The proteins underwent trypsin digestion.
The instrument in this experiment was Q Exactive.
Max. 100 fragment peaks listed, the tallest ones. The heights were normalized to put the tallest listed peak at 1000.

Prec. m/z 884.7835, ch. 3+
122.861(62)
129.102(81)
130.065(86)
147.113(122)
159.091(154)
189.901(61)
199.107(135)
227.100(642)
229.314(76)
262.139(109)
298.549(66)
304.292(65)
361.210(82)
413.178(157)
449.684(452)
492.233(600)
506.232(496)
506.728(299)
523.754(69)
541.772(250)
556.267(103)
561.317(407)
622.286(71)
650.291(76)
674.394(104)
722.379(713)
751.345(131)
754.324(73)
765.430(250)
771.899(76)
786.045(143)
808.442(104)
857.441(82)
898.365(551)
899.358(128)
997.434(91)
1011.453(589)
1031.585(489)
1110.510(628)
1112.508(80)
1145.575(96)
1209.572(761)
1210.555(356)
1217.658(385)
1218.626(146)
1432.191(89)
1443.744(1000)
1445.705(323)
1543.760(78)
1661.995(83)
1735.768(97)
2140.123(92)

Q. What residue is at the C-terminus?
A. Lysine [K].

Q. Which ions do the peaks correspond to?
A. 129.102 [y1-18], 147.113 [y1], 159.091 [imm(W)], 199.107 [internal-PE-28], 227.100 [internal-PE], 262.139 [y2], 361.210 [y3], 413.178 [internal-PEW], 449.684 [b8^2], 506.232 [b9^2], 561.317 [y5], 622.286 [b6], 722.379 [y13^2], 751.345 [b7], 771.899 [y14^2], 898.365 [b8], 1011.453 [b9], 1031.585 [y10], 1110.510 [b10], 1209.572 [b11], 1217.658 [y11], 1443.744 [y13]

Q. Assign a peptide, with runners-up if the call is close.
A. AGNEHLEM(+15.99)IVVPEWGSNVISLVDK
Match probability: 99%
Next best: none found

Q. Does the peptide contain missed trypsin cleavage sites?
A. Count: 0.

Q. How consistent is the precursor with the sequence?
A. The deviation from the calculated m/z of 884.7828 is +0.8 ppm.

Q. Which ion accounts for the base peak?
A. The peak at m/z 1443.744 comes from y13, that is, the last 13 residues (PEWGSNVISLVDK), charge 1+.